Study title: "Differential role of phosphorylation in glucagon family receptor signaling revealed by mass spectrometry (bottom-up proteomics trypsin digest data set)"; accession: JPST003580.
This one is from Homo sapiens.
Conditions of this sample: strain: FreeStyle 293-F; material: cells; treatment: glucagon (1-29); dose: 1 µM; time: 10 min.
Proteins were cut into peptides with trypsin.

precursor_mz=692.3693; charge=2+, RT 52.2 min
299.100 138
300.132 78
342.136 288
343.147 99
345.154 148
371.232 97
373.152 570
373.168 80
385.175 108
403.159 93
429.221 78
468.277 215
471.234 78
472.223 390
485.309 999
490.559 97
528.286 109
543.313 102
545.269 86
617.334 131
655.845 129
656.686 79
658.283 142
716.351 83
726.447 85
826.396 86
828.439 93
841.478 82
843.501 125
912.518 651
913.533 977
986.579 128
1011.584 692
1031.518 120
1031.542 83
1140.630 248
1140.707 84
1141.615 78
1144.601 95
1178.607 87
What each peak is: 345.154 (a2); 371.232 (y3-NH3); 373.152 (b2); 468.277 (y4-NH3); 472.223 (b3); 485.309 (y4); 658.283 (b5); 726.447 (y6); 841.478 (y7); 912.518 (y8); 1011.584 (y9); 1140.630 (y10)
Suggested sequence: (cam)-WEVADLQPQLK
Match confidence: 0.90
Chemical formula: C63H98N16O19 | Explained intensity: 53% | Protein match: Cytochrome b-c1 complex subunit 2, mitochondrial (UQCRC2, P22695) | Residues whose order the peaks leave open: L6-Q7, P8-K11